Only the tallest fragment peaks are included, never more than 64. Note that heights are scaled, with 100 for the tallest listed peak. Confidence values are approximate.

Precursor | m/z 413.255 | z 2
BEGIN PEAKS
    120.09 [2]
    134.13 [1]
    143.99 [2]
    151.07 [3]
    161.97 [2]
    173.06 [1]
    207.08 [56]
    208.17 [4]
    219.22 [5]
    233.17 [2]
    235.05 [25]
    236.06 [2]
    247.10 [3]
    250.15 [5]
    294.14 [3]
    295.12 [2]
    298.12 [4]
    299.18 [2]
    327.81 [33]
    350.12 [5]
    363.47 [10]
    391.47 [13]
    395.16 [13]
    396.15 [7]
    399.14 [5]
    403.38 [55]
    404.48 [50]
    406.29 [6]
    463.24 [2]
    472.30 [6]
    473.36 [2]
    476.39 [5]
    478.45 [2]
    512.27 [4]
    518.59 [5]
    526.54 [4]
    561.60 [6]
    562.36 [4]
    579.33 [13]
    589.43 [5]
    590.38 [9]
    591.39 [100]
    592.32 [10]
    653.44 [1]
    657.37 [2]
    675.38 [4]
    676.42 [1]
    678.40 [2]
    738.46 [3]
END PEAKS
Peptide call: SFDLLVK[+4.0251]
Est. probability: 99%
Mods: a SILAC label on K7
Molecular formula: C39H60[2H]4N8O11
Intensity explained: 46%
Source protein: Calcyclin-binding protein (CACYBP, Q9HB71)
Protein positions: 112-118
Observed mass: 824.495 Da
Order not shown by the fragments: none
Peak annotations: imm. F = 120.09, y1 = 151.07, a2 = 207.08, b2 = 235.05, y2 = 250.15, b3 = 350.12, y3 = 363.47, b4 = 463.24, y4 = 476.39, y5 = 591.39, y5 iso1 = 592.32, b6-H2O = 657.37, b6 = 675.38, b6 iso1 = 676.42, y6 = 738.46

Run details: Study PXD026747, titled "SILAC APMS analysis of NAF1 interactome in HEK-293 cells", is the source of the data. This one is from Homo sapiens. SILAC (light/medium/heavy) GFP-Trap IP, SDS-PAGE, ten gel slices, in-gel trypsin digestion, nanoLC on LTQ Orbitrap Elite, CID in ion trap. Sample details: strain: Flp-In T-REx 293; material: cells; time: 3 h induction. Digested with trypsin. Recorded on LTQ Orbitrap Elite. Fragment masses are of low resolution, good to about 0.5 m/z.